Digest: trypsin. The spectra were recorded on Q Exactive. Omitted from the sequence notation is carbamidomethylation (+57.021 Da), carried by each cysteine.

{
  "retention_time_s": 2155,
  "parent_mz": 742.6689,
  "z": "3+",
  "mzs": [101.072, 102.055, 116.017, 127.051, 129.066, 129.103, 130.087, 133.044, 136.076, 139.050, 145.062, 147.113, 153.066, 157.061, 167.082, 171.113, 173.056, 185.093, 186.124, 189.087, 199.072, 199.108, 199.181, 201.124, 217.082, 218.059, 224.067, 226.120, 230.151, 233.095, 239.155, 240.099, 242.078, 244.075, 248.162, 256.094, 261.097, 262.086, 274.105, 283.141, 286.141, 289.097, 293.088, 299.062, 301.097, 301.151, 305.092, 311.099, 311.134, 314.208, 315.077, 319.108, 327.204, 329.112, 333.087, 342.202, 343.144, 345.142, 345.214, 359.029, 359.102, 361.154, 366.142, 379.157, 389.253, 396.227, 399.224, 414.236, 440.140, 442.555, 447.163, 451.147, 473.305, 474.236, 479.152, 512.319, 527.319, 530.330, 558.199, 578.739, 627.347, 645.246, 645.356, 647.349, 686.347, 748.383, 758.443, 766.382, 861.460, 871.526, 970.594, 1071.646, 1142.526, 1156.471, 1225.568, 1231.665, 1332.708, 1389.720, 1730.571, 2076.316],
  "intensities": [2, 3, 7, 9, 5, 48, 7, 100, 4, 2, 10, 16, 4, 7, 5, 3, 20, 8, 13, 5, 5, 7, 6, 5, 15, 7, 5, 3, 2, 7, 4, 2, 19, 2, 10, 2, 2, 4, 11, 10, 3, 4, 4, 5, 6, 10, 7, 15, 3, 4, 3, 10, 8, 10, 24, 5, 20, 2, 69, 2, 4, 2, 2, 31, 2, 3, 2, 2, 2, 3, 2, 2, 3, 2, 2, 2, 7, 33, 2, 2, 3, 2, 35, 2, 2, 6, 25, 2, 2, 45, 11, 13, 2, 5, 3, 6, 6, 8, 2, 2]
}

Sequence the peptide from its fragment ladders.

Precursor neutral mass is 2224.985 Da (m/z 742.6689, charge state 3+).

y ions, from the C-terminus, starting at water plus a proton (19.018):
y1 147.113: +128.095 = K
y2 248.162: +101.049 = T
y3 345.214: +97.052 = P
y4 473.305: +128.091 = K
y5 530.330: +57.025 = G
y6 645.356: +115.026 = D
y7 758.443: +113.087 = L/I
y8 871.526: +113.083 = L/I
y9 970.594: +99.068 = V
y10 1071.646: +101.052 = T
y11 1231.665: +160.019 = C(+57.02)
y12 1332.708: +101.043 = T
Taking the last y ion from MH+ leaves 893.28 = a gap, left open

The b series is read from the N-terminus and starts from a proton (1.007):
b2 173.056: +172.049 = a mass that would fit D + G
b3 333.087: +160.031 = C(+57.02)

From b 333.087, y 1332.708 and the neutral mass: 561.20 = a gap, left open

Sequence with mass gaps: [gap 172.049]C[gap 561.20]TCTVLLDGKPTK. L stands for leucine or isoleucine, which have the same mass.

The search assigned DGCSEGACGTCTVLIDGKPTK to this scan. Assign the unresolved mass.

DG accounts for the 172.049 gap (calc. 172.048).
SEGAC[Carbamidomethyl]G accounts for the 561.20 gap (calc. 561.185).
Total: 2224.976 Da calculated, 2224.985 Da from the precursor.

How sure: 0.99
Peak identities:
y1: 147.113
y2: 248.162
y3: 345.214
y4: 473.305
y5: 530.330
y6: 645.356
y7: 758.443
y8: 871.526
y9: 970.594
y10: 1071.646
y11: 1231.665
y12: 1332.708
b2: 173.056
b3: 333.087
y1-H2O: 129.103
y1-NH3: 130.087
y2-H2O: 230.151
y3-H2O: 327.204
y5-H2O: 512.319
y6-H2O: 627.347
y10-H2O²⁺: 527.319
y14-H2O²⁺: 766.382
b3-H2O: 315.077
a2: 145.062
a3: 305.092
int. GA-CO: 101.072
int. GA: 129.066
int. PT-CO: 171.113
int. GK: 186.124
int. SE-CO: 189.087
int. SE-H2O: 199.072
int. PT: 199.108
int. TV: 201.124
int. SE: 217.082
int. GC: 218.059
int. TC-H2O: 244.075
int. SEG-H2O: 256.094
int. TC: 262.086
int. SEG: 274.105
int. IDG: 286.141
int. GAC: 289.097
int. CGT-H2O: 301.097
int. DGK: 301.151
int. TVL: 314.208
int. CGT: 319.108
int. LID: 342.202
int. CTV-H2O: 343.144
int. SEGA: 345.142
int. CTV: 361.154
int. LIDG: 399.224
int. IDGK: 414.236
int. CTVL: 474.236
E immonium: 102.055
C(cam) immonium: 133.044